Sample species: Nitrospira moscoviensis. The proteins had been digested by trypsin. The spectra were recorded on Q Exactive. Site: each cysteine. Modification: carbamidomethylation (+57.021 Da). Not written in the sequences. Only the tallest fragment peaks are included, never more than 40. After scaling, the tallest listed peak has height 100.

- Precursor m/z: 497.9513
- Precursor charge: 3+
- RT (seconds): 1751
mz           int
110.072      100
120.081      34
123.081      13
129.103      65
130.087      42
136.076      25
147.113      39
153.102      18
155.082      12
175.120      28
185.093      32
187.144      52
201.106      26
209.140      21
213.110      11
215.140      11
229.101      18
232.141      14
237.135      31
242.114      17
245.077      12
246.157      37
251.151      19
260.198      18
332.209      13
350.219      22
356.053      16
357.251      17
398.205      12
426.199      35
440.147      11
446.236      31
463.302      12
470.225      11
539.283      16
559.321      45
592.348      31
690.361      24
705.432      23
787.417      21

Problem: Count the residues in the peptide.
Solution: Number of residues: 13.

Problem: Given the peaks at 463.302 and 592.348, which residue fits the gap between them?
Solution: It works out to 129.046, which fits glutamate (E) (residue mass 129.043).

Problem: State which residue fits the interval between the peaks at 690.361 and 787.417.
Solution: The residue matching the gap of 97.056 is proline (P), residue mass 97.053.

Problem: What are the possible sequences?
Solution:
1) HVILELPMIAEAR 99%

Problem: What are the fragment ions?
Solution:
110.072,immonium H
175.120,y1+
201.106,PM-CO internal
209.140,a2+
229.101,PM internal
237.135,b2+
246.157,y2+
332.209,b3-H2O+
350.219,b3+
446.236,y4+
463.302,b4+
559.321,y5+
592.348,b5+
690.361,y6+
705.432,b6+
787.417,y7+

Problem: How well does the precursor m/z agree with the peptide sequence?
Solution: Referenced to the computed m/z of 497.9499, the error is +2.8 ppm.

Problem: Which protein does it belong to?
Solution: Ribosome maturation factor RimP (yhbC, A0A0K2GJ05), residues 146 to 158.